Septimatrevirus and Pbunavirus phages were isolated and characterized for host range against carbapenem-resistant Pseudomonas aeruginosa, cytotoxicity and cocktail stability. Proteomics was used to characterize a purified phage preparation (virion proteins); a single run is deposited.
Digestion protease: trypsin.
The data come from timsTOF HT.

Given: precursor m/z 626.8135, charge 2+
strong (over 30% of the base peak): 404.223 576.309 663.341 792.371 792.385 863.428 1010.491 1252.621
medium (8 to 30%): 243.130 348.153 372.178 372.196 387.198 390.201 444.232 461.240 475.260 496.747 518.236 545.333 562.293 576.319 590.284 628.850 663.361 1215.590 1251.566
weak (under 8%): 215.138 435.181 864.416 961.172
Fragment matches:
- y(3) +QTR, 404.223
- y(4) +A, 475.260
- y(5) +T, 576.309
- y(6) +S, 663.341
- y(7) +E, 792.385
- y(8) +A, 863.428
- y(9) +F, 1010.491
- y(10)++ +I, 562.293
- b(2) +EI, 243.130
- b(3) +F, 390.201
- b(4) +A, 461.240
- b(5) +E, 590.284
- y(3)-NH3, 387.198
- y(9)-H2O++, 496.747
- b(3)-H2O, 372.196
- a(2), 215.138
- precursor, 1252.621
- internal-FAE, 348.153
Best hit: EIFAESTAQTR - almost certain
Modified residues: none | Formula: C53H85N15O20 | Matched intensity: 78% | Backbone bonds with an ion: 8 of 10 | Precursor neutral mass: 1251.612 Da | Residues whose order the peaks leave open: Q9-R11